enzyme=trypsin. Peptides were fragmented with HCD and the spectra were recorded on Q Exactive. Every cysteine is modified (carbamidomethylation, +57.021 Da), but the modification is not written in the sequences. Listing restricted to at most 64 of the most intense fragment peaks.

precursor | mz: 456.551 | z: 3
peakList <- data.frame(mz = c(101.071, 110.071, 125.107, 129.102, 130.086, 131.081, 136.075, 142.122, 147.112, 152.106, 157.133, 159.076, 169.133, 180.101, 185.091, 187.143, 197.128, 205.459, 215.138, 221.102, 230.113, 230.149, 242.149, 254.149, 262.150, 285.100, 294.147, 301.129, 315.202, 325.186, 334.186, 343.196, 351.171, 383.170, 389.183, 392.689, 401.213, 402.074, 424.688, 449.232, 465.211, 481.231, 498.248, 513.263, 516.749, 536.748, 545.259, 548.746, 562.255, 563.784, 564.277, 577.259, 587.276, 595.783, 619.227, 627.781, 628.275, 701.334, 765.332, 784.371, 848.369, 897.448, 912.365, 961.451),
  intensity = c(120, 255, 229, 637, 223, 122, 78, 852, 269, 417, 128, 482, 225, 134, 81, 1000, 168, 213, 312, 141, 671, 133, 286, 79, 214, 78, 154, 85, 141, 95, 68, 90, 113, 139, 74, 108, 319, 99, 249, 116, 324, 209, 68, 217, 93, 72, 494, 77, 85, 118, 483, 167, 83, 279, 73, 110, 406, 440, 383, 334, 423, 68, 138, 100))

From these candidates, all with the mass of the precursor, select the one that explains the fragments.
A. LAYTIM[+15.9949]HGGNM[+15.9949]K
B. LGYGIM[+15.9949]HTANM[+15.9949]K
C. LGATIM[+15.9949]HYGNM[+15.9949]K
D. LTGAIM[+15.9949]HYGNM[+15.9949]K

D: LTGAIM[+15.9949]HYGNM[+15.9949]K.

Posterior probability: 0.99
Fragment ions: 147.112: y1, 294.147: y2, 465.211: y4, 628.275: y5, 765.332: y6, 383.170: y6 2+, 912.365: y7, 548.746: y9 2+, 577.259: y10 2+, 627.781: y11 2+, 215.138: b2, 343.196: b4, 129.102: y1-H2O, 130.086: y1-NH3, 230.149: y2-CH4SO, 401.213: y4-CH4SO, 564.277: y5-CH4SO, 701.334: y6-CH4SO, 351.171: y6-CH4SO 2+, 848.369: y7-CH4SO, 961.451: y8-CH4SO, 516.749: y9-CH4SO 2+, 545.259: y10-CH4SO 2+, 595.783: y11-CH4SO 2+, 197.128: b2-H2O, 254.149: b3-H2O, 325.186: b4-H2O, 187.143: a2, 315.202: a4, 230.113: int TGA, 242.149: int GAI, 389.183: int GAIM[+15.9949], 110.071: imm. H, 136.075: imm. Y